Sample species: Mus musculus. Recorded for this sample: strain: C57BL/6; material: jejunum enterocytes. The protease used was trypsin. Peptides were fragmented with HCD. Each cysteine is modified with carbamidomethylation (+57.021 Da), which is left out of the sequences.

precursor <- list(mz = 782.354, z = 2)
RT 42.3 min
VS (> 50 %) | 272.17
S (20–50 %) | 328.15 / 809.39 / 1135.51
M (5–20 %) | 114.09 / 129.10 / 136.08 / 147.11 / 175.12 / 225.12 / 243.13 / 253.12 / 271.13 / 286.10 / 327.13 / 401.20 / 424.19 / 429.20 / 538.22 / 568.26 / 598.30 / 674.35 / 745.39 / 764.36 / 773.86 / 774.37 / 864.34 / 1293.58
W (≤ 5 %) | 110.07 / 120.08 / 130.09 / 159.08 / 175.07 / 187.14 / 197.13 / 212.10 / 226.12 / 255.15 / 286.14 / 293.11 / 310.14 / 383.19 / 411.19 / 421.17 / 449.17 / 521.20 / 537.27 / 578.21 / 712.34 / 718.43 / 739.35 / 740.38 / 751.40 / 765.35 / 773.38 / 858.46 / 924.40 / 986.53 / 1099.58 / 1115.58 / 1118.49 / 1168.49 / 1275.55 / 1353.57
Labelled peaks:
175.12 → y1+
272.17 → y2+
598.30 → y5+
712.34 → y6+
809.39 → y7+
1135.51 → y10+
568.26 → y10++
1293.58 → y12+
271.13 → b2+
328.15 → b3+
429.20 → b4+
255.15 → y2-NH3+
1118.49 → y10-NH3+
253.12 → b2-H2O+
310.14 → b3-H2O+
411.19 → b4-H2O+
114.09 → a1+
243.13 → a2+
401.20 → a4+
159.08 → internal-GT
212.10 → internal-PN
327.13 → internal-PND
Proposed sequence: [Acetyl]-VEGTPNDPNPNDPR 85%
Chemical formula: C64H98N20O26 | Calculated mass: 1562.6961 Da | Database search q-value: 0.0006 | Protein's organism: Mus musculus | Observed mass: 1562.693 Da | Stretches of unproven order: V1-E2, P5-D7, P10-D12